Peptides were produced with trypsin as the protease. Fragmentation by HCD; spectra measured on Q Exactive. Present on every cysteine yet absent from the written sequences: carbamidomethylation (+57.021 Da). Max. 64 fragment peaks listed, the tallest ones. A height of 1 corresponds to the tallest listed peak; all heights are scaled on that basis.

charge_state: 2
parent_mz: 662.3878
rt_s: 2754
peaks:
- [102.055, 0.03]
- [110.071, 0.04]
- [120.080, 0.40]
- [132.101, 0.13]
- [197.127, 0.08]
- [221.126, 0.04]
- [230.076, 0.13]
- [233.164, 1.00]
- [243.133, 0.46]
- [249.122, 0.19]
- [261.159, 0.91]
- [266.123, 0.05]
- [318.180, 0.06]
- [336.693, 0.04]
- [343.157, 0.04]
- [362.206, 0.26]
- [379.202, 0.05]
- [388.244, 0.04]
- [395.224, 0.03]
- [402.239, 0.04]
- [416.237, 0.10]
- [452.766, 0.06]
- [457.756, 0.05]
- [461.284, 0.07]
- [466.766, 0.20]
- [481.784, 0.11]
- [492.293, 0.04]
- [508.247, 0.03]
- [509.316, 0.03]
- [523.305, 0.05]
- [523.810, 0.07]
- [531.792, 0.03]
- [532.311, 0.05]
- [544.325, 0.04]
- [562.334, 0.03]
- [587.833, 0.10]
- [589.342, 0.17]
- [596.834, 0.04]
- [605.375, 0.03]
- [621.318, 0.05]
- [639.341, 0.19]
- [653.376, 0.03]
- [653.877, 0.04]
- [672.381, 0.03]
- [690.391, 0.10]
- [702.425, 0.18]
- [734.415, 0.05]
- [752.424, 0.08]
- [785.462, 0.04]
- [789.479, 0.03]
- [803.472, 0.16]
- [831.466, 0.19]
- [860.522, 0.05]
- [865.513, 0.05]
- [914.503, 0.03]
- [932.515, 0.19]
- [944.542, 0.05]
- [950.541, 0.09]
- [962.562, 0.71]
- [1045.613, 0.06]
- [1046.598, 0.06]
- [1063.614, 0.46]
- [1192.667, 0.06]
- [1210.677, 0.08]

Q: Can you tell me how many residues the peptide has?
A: 11 residues long.

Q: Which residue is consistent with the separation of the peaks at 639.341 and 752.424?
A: The step is 113.083; leucine or isoleucine (L/I) has residue mass 113.084 and matches it.

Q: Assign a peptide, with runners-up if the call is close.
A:
#1 IFTPLLHQIEL: 0.99

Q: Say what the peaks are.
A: a2 (233.16), b2 (261.16), y8 (962.56), y2-H2O (243.13), b9 (1063.61), imm F (120.08), b3 (362.21), b8-H2O^2 (466.77), y5 (639.34), internal-FT (249.12), internal-PLLHQI (702.43), internal-PLLHQ (589.34), y1 (132.10), y8^2 (481.78), b10-H2O^2 (587.83), b8 (950.54), y6 (752.42), y10 (1210.68), internal-PLLH (461.28), b10 (1192.67), b9-H2O (1045.61), b9-NH3 (1046.60), b9^2 (532.31), y7 (865.51), b9-H2O^2 (523.31), internal-HQ (266.12), y6-H2O (734.42), y8-H2O (944.54), internal-FT-CO (221.13), b10^2 (596.83), precursor-NH3^2 (653.88), internal-LLHQ (492.29), imm H (110.07), imm E (102.06), internal-HQIE (508.25), precursor-H2O^2 (653.38)

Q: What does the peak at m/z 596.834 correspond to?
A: The ion b10^2 accounts for m/z 596.834: the first 10 residues (IFTPLLHQIE), charge 2+.

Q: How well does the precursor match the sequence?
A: m/z (calc) = 662.3872; error = +0.9 ppm.

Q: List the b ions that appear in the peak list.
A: b2, b3, b8, b9 and b10.